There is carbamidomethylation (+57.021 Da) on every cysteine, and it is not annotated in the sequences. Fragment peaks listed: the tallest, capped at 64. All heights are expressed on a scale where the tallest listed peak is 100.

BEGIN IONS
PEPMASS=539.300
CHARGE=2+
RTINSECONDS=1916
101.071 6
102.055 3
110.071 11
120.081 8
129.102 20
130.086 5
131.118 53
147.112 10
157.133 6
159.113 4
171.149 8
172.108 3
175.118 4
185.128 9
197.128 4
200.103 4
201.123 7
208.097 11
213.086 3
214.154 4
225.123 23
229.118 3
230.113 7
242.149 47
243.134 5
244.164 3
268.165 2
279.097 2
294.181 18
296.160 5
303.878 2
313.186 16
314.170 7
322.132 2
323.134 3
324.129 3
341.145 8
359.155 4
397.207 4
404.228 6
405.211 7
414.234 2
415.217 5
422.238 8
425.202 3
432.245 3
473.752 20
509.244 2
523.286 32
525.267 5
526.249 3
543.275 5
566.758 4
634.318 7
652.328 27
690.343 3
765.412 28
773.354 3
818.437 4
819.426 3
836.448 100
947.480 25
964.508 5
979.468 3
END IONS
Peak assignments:
m/z 101.07: Q immonium
m/z 102.06: E immonium
m/z 120.08: F immonium
m/z 129.10: y(1)-H2O
m/z 130.09: y(1)-NH3
m/z 147.11: y(1)
m/z 157.13: internal AL-CO
m/z 172.11: internal QA-CO
m/z 185.13: internal AL
m/z 200.10: internal QA
m/z 214.15: a(2)
m/z 225.12: b(2)-NH3
m/z 230.11: internal TQ
m/z 242.15: b(2)
m/z 243.13: internal LE
m/z 294.18: y(2)
m/z 296.16: b(3)-NH3
m/z 313.19: b(3)
m/z 314.17: internal ALE
m/z 341.15: internal ETQ-H2O
m/z 359.16: internal ETQ
m/z 404.23: y(3)-H2O
m/z 405.21: y(3)-NH3
m/z 415.22: internal ALET
m/z 422.24: y(3)
m/z 473.75: y(8)-H2O++
m/z 523.29: y(4)
m/z 634.32: y(5)-H2O
m/z 652.33: y(5)
m/z 765.41: y(6)
m/z 818.44: y(7)-H2O
m/z 819.43: y(7)-NH3
m/z 836.45: y(7)
m/z 947.48: y(8)-NH3
m/z 964.51: y(8)
Candidate: LQALETQFK (99%)
Mods: none; Elemental formula: C49H80N12O15; Protein match: Single-pass membrane and coiled-coil domain-containing protein 1 (SMCO1, Q147U7); Location: 22-30; Organism: Homo sapiens; Observed mass: 1076.585 Da

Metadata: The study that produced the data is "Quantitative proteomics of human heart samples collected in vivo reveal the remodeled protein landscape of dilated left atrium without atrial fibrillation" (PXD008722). The sample analysed here came from Homo sapiens. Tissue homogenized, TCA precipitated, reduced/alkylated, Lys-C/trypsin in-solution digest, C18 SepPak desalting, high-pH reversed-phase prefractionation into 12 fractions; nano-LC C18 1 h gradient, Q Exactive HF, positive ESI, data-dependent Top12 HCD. Conditions of this sample: material: right atrium biopsy; clinical group: mitral valve regurgitation; fraction: 2. Peptides were produced with trypsin as the protease. How were the ions fragmented? By HCD.